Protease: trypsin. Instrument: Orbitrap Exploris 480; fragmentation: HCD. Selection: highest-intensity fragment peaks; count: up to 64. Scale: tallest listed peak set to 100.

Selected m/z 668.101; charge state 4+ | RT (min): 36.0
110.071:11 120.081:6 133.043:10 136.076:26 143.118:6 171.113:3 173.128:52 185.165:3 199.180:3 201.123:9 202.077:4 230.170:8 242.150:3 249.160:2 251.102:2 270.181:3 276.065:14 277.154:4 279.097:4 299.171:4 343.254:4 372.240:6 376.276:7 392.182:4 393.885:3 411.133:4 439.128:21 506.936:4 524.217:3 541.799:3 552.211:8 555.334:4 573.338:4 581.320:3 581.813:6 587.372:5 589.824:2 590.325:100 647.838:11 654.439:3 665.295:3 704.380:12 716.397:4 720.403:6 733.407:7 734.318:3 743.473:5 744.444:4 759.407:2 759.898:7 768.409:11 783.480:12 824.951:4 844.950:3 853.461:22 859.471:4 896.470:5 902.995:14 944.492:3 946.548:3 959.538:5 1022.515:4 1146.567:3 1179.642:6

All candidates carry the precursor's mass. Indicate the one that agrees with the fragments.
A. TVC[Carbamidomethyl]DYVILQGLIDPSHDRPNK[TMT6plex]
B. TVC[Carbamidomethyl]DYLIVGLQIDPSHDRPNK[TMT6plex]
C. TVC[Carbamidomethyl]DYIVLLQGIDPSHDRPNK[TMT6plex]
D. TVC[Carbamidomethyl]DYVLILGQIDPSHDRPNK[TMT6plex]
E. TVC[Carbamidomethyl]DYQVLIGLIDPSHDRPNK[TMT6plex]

B

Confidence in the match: confident
Ions assigned:
| m/z | ion |
|---|---|
| 110.071 | imm H |
| 133.043 | imm C(cam) |
| 136.076 | imm Y |
| 143.118 | GL-CO internal |
| 171.113 | GL internal |
| 173.128 | a2 |
| 201.123 | b2 |
| 230.170 | cleaved tag |
| 242.150 | LQ internal |
| 249.160 | YL-CO internal |
| 251.102 | DY-CO internal |
| 270.181 | IVG internal |
| 276.065 | C[Carbamidomethyl]D internal |
| 277.154 | YL internal |
| 279.097 | DY internal |
| 299.171 | GLQ internal |
| 372.240 | y4 2+ |
| 376.276 | y1 |
| 392.182 | DYL internal |
| 393.885 | y8 3+ |
| 439.128 | C[Carbamidomethyl]DY internal |
| 541.799 | y7 2+ |
| 552.211 | C[Carbamidomethyl]DYL internal |
| 581.320 | y8-H2O 2+ |
| 581.813 | y8-NH3 2+ |
| 587.372 | y3 |
| 590.325 | y8 2+ |
| 647.838 | y9 2+ |
| 704.380 | y10 2+ |
| 734.318 | b6-H2O |
| 743.473 | y4 |
| 759.407 | y11-H2O 2+ |
| 759.898 | y11-NH3 2+ |
| 768.409 | y11 2+ |
| 824.951 | y12 2+ |
| 844.950 | y13-NH3 2+ |
| 853.461 | y13 2+ |
| 902.995 | y14 2+ |
| 959.538 | y15 2+ |
| 1179.642 | y8 |